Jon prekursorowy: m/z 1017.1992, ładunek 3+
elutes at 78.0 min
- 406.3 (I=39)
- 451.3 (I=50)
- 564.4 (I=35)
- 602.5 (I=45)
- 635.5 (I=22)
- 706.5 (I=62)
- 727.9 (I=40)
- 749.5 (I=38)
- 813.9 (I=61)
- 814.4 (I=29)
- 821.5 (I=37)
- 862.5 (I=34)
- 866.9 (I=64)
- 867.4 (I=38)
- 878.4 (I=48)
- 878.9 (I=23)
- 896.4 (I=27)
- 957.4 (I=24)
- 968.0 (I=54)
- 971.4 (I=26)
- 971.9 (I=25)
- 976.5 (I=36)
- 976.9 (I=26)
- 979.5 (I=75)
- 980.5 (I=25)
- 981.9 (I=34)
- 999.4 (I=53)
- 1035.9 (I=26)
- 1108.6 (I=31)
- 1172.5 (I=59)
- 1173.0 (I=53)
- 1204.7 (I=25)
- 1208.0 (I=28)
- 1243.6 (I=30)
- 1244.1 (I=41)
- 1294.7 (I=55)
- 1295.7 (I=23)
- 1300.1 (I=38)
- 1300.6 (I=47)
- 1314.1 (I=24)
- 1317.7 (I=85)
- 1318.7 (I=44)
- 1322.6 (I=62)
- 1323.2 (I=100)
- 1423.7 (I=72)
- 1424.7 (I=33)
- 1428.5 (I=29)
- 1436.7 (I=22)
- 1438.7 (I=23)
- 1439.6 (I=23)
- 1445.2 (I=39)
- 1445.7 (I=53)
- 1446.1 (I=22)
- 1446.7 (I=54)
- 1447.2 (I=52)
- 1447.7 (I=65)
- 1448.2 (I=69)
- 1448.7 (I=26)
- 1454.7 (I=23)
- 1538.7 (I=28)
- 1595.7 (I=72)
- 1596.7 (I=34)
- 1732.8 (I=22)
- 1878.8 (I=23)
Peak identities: y1 +K(+304.21) = 451.3, y2 +L = 564.4, y3 +A = 635.5, y4 +A = 706.5, y5 +D = 821.5, y7 +GT = 979.5, y8 +E = 1108.6, y9 +W = 1294.7, y10 +E = 1423.7, y11 +N(+0.98) = 1538.7, y12 +G = 1595.7, y13 +H = 1732.8, y13++ = 866.9, y21++ = 1322.6, b1 +(+304.21)-T = 406.3, b4 +PVF = 749.5, b5 +I = 862.5, b6 +N = 976.5, b8 +NN = 1204.7, b9 +I = 1317.7, b10 +H = 1454.7, b10++ = 727.9, b12++ +GN(+0.98) = 813.9, b13++ +E = 878.4, b15++ +WE = 1035.9, b18++ +GTD = 1172.5, b19++ +A = 1208.0, b20++ +A = 1244.1, b21++ +L = 1300.6, b10-H2O = 1436.7, b14++ or y15-H2O++ = 971.4, y21-NH3++ or y21-H2O++ = 1314.1, y9 isotope = 1295.7, b9 isotope = 1318.7, y10 isotope = 1424.7, y12 isotope = 1596.7
Ranked matches:
* (+304.21)-TPVFINNNIHGN(+0.98)EWEGTDAALK(+304.21) - 98%
Monoisotopic mass: 3048.5802 Da; Intensity explained: 58%; Bonds covered: 17 of 21; Species: Streptomyces formicae; Neutral mass: 3048.576 Da

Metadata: The sample material stems from Streptomyces formicae. The sample: material: whole-cell biomass; medium: SFM agar; time: 5 days growth. The proteins had been digested by trypsin. Setup: Orbitrap Eclipse, CID. Fragment m/z values are accurate only to about 0.5.